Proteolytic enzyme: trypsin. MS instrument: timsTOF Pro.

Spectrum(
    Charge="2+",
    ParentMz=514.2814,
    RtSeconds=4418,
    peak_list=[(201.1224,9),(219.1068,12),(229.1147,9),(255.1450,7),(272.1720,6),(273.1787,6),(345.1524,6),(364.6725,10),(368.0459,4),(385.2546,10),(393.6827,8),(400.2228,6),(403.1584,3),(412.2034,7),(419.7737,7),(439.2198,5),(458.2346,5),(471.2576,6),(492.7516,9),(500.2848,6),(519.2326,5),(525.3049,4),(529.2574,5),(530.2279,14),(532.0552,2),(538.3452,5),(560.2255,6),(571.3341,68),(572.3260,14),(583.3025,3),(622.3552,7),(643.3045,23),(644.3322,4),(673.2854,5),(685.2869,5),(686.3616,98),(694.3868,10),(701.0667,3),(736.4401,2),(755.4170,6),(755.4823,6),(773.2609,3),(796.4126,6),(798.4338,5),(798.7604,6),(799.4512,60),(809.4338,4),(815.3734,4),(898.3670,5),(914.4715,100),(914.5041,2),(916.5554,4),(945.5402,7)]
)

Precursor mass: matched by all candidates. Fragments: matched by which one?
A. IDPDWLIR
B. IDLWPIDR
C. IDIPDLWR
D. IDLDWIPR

Candidate D.

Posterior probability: 0.99
Labelled peaks:
201.1224 a2
229.1147 b2
255.1450 y2-NH3
272.1720 y2
385.2546 y3
400.2228 y6²⁺
439.2198 b4-H2O
571.3341 y4
643.3045 b5
686.3616 y5
799.4512 y6
914.4715 y7